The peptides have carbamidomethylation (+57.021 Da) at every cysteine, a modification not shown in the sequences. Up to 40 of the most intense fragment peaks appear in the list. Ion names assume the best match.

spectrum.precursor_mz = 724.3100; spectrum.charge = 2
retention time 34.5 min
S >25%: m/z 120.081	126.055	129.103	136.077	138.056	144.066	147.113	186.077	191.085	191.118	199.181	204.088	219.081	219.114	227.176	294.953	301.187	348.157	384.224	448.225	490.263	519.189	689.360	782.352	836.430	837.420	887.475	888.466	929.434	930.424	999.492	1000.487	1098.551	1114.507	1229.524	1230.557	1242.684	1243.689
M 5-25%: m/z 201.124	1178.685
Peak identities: y(1) +K 147.113 | y(6) 782.352 | y(7) +F 929.434 | y(9) +NA 1114.507 | y(10) +D 1229.524 | b(2) +M[Oxidation]A 219.081 | b(5) +DNA 519.189 | y(1)-H2O 129.103 | a(2) 191.085 | immonium F 120.081 | immonium Y 136.077
Putative peptide: M[Oxidation]ADNAFDDEYLK, 90%
Molecular formula: C62H90N14O24S
Mass error: +5.6 ppm
Measured neutral mass: 1446.605 Da
Order not fixed by the main ion series: M1-A2, N4-A5, D7-L11

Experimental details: The sample was obtained from Homo sapiens. The data were collected using HCD fragmentation.